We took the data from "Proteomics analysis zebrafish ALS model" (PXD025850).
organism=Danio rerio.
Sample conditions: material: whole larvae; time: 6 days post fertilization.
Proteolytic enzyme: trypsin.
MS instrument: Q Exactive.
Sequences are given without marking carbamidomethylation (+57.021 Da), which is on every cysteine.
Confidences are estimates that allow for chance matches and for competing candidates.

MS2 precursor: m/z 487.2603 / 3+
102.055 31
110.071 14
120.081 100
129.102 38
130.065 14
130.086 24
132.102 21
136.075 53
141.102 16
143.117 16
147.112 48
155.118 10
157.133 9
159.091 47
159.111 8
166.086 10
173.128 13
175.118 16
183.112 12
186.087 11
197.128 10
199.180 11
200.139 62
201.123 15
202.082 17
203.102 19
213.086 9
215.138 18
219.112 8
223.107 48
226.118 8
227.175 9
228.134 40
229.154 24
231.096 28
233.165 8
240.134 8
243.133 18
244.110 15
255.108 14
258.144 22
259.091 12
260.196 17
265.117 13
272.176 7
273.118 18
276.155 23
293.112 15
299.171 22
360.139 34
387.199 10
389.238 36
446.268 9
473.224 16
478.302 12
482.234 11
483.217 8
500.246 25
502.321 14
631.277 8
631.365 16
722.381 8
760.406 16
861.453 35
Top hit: NLANSVTEEILEK [secure]
Calculated mass: 1458.7566 Da
Backbone bonds with an ion: 10 of 12
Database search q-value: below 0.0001
Protein: Heterogeneous nuclear ribonucleoprotein Q (syncrip, Q6NUZ3)
Protein positions: 344-356
Protein's organism: Danio rerio
Observed mass: 1458.759 Da
Order not fixed by the main ion series: N1-L2, N4-S5
Annotated peaks: y1 147.11 | y2 276.16 | y3 389.24 | y4 502.32 | y5 631.37 | y6 760.41 | y7 861.45 | b2 228.13 | b3 299.17 | b5 500.25 | y1-H2O 129.10 | y1-NH3 130.09 | y2-H2O 258.14 | b5-H2O 482.23 | b5-NH3 483.22 | a2 200.14 | int ANS-H2O 255.11 | int ANS 273.12 | int TEE 360.14 | int TEEI 473.22 | immonium E 102.06